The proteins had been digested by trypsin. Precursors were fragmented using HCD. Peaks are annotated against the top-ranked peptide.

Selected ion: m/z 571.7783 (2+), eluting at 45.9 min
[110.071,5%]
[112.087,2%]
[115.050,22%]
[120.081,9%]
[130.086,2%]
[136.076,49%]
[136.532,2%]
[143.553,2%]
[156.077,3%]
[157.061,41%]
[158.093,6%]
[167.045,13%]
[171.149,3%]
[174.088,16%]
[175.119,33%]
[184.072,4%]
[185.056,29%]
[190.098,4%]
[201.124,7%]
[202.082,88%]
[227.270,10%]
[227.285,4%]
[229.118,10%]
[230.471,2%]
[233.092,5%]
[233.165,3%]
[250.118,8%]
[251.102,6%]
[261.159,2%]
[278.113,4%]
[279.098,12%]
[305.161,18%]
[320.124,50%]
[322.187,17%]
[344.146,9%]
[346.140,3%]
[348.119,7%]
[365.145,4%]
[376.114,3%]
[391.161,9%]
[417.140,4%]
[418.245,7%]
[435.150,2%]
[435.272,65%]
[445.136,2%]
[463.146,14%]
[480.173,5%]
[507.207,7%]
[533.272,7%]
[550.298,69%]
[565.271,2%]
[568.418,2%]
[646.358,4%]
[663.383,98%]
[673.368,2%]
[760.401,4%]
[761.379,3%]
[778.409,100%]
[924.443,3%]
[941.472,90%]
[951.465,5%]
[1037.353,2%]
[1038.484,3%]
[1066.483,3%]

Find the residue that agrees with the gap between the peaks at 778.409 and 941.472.
The gap amounts to 163.063; the matching residue is tyrosine (Y) at residue mass 163.063.

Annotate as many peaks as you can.
175.119  y1 +R
322.187  y2 +F
435.272  y3 +L
550.298  y4 +D
663.383  y5 +I
778.409  y6 +D
941.472  y7 +Y
202.082  b2 +SN
365.145  b3 +Y
480.173  b4 +D
158.093  y1-NH3
305.161  y2-NH3
418.245  y3-NH3
533.272  y4-NH3
646.358  y5-NH3
760.401  y6-H2O
761.379  y6-NH3
924.443  y7-NH3
1038.484  y8-NH3
184.072  b2-H2O
185.056  b2-NH3
348.119  b3-NH3
463.146  b4-NH3
174.088  a2
201.124  internal DI-CO
229.118  internal DI
233.165  internal LF-CO
250.118  internal NY-CO
251.102  internal YD-CO
261.159  internal LF
278.113  internal NY
279.098  internal YD
344.146  internal DID
507.207  internal YDID
112.087  immonium R-NH3
120.081  immonium F
136.076  immonium Y

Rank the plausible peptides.
1. SNYDIDLFR | 99%

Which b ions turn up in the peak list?
b2, b3 and b4.